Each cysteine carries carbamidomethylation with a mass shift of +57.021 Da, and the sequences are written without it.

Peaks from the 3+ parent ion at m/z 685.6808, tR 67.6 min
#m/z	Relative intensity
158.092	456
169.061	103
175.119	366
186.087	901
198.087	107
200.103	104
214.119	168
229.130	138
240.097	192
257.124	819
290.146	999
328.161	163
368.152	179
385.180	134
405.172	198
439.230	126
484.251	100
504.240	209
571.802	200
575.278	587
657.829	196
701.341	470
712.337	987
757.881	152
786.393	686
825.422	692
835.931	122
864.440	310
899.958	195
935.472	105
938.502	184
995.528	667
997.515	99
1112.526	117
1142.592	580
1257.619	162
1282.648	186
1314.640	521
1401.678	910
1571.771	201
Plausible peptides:
1) NAAAGVGLSGDFGLLHAVDDR | 99%
PTMs: none
Molecular formula: C88H139N27O30
Intensity explained: 95%
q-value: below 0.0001
Source protein: Sedlin (SMACR_06185, A0A8S8ZVD8)
Protein positions: 63-83
Protein's organism: Sordaria macrospora
Neutral mass: 2054.021 Da
Peak assignments:
y2 290.146
y6 712.337
y13 1401.678
b2 186.087
b3 257.124
y7 825.422
y15²⁺ 786.393
y9 995.528
y5 575.278
y10 1142.592
y12 1314.640
y13²⁺ 701.341
a2 158.092
y1 175.119
y17²⁺ 864.440
y4 504.240
y15 1571.771
y10²⁺ 571.802
y3 405.172
y12²⁺ 657.829
y18²⁺ 899.958
b3-NH3 240.097
y8 938.502
b5-NH3 368.152
internal-AAA 214.119
b4 328.161
y11 1257.619
y14²⁺ 757.881
a3 229.130
b5 385.180
y16²⁺ 835.931
y19²⁺ 935.472
internal-AAG 200.103
b2-NH3 169.061
b6 484.251

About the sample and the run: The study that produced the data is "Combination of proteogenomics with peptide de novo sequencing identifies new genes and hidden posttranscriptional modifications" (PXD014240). Organism(s): Sordaria macrospora. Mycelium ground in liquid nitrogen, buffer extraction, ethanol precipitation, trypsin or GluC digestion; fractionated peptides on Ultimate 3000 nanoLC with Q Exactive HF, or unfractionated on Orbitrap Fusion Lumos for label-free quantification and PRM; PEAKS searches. Sample details: strain: R19027 (wild type); genotype: wild type; genome: PRJNA391581; material: mycelium; time: 7 days; medium: BMM liquid medium; method: trypsin digestion, pH 8. Proteins were proteolysed with trypsin.